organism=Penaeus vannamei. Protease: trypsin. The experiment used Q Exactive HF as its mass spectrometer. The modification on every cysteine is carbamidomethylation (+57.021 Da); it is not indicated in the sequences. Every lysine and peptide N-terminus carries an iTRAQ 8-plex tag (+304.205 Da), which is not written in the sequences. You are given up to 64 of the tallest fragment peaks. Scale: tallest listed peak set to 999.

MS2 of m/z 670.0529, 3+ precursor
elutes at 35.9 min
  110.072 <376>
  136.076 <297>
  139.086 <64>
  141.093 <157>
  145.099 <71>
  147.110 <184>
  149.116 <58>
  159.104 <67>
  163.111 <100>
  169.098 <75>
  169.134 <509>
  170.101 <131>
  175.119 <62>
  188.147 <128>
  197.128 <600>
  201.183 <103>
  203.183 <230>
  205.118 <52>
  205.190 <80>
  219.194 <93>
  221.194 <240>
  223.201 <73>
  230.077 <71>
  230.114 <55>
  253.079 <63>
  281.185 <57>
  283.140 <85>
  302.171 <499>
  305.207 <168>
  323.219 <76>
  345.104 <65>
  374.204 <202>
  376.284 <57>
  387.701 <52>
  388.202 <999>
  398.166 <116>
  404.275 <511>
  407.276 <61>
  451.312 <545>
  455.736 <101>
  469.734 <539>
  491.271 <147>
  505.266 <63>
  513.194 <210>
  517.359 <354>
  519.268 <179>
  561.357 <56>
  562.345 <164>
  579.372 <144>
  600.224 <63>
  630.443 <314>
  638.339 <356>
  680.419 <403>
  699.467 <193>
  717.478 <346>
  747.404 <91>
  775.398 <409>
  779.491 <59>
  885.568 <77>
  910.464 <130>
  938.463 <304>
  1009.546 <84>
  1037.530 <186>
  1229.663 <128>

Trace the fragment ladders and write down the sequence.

Converting the precursor at m/z 670.0529 (3+) to neutral mass gives 2007.137 Da.

In the y series, reading runs from the C-terminus and begins at water plus a proton (19.018):
y1 451.312: +432.294 = K(+304.21)
y2 579.372: +128.060 = Q
y3 680.419: +101.047 = T
y4 779.491: +99.072 = V
y6 1009.546: +230.055 = possibly D + D
Last y -> MH+ (whole peptide): 998.60 = a stretch that the mass alone does not identify

In the b series, reading runs from the N-terminus and begins at a proton (1.007):
b1 404.275: +403.268 = V with the terminal +304.21
b2 517.359: +113.084 = L/I
b3 630.443: +113.084 = L/I
b4 717.478: +87.035 = S
b6 885.568: +168.090 = a mass that would fit A + P
b? 1229.663: +344.095 = a stretch that the mass alone does not identify

Given the precursor mass, the b ion at 885.568 and the y ion at 1009.546 break bonds that are 114.04 apart: N

So far the sequence reads VLLS[168.090 Da]N[230.055 Da]VTQK, with masses in place of the unread parts. L stands for leucine or isoleucine, which have the same mass.

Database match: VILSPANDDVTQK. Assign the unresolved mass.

The gap of 168.090 is PA, calculated 168.090.
The gap of 230.055 is DD, calculated 230.054.
Whole peptide: calculated 2007.146 Da, measured 2007.137.

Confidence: 0.99
Assigned peaks: y1 451.312; y2 579.372; y3 680.419; y4 779.491; y6 1009.546; y6 2+ 505.266; b1 404.275; b2 517.359; b3 630.443; b4 717.478; b6 885.568; b9 1229.663; y2-H2O 561.357; y2-NH3 562.345; b4-H2O 699.467; a1 376.284; internal-PAN 283.140; internal-NDD 345.104; internal-PAND 398.166; internal-PANDD 513.194